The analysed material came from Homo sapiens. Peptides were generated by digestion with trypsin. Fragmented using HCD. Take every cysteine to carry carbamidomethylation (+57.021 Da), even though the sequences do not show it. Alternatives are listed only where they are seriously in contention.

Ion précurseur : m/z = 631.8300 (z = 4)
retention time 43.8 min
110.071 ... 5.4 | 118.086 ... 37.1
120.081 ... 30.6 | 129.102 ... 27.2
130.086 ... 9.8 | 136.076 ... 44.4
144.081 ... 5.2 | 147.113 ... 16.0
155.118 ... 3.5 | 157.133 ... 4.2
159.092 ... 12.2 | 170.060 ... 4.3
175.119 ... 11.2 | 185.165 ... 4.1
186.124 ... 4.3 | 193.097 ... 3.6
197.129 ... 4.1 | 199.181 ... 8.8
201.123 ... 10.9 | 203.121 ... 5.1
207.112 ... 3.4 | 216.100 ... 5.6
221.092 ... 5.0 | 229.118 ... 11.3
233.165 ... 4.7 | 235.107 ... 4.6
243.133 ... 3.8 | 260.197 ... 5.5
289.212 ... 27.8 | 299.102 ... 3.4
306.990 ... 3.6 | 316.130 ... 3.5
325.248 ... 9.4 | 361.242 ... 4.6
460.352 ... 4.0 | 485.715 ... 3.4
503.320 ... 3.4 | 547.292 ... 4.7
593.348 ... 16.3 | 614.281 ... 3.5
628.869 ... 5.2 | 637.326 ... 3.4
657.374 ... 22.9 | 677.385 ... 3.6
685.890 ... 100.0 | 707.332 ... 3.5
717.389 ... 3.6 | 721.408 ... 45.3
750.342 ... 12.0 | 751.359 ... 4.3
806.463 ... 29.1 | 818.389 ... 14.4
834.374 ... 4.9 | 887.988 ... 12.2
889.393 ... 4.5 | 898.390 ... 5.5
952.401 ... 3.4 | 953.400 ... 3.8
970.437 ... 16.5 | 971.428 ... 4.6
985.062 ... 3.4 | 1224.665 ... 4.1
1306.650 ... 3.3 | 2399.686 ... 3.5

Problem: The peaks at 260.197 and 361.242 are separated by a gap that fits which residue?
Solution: Between the peaks lies a gap of 101.045, matching threonine (T), for which the residue mass is 101.048.

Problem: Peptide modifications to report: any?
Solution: No modifications to list.

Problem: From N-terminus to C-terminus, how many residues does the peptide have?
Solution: 26 residues long.

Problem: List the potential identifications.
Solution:
- FSSQSNVYGLAGGAGGRGELLAATLK | highly likely

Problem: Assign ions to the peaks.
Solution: 120.081 -> imm F | 129.102 -> y1-H2O | 130.086 -> y1-NH3 | 136.076 -> imm Y | 147.113 -> y1 | 193.097 -> int YG-CO | 207.112 -> a2 | 221.092 -> int YG | 235.107 -> b2 | 243.133 -> int EL | 260.197 -> y2 | 361.242 -> y3 | 503.320 -> y5 | 593.348 -> y12 2+ | 628.869 -> y13 2+ | 657.374 -> y14 2+ | 677.385 -> y15-NH3 2+ | 685.890 -> y15 2+ | 721.408 -> y16 2+ | 750.342 -> b7 | 806.463 -> y18 2+ | 887.988 -> y19 2+ | 952.401 -> b9-H2O | 953.400 -> b9-NH3 | 970.437 -> b9

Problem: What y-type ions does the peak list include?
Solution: y1, y2, y3, y5, y12, y13, y14, y15, y16, y18 and y19.

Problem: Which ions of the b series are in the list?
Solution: b2, b7 and b9.